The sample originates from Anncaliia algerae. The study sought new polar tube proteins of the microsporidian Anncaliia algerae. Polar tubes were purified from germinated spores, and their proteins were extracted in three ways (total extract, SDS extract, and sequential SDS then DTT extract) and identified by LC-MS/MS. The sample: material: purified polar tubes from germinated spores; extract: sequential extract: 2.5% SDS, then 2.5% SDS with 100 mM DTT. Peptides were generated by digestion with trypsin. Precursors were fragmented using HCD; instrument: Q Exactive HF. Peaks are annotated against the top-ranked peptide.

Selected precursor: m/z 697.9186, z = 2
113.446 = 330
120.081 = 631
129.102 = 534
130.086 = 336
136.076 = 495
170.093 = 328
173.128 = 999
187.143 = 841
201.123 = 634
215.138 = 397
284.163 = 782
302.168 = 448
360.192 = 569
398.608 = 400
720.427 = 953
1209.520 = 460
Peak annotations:
mz,ion
720.43,y6+
201.12,b2+ +SL
302.17,b3+ +T
129.10,y1-H2O+
130.09,y1-NH3+
284.16,b3-H2O+
173.13,a2+
187.14,int. LT-CO
215.14,int. LT
360.19,int. PYV
120.08,F immonium
136.08,Y immonium
Peptide: SLTIFLPYVLTK
Confidence: 90%
Elemental formula: C69H111N13O17
Monoisotopic mass: 1393.8221 Da
Share of listed intensity explained: 83%
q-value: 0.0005
Precursor neutral mass: 1393.823 Da
Order not shown by the fragments: S1-L2, I4-L6, P7-K12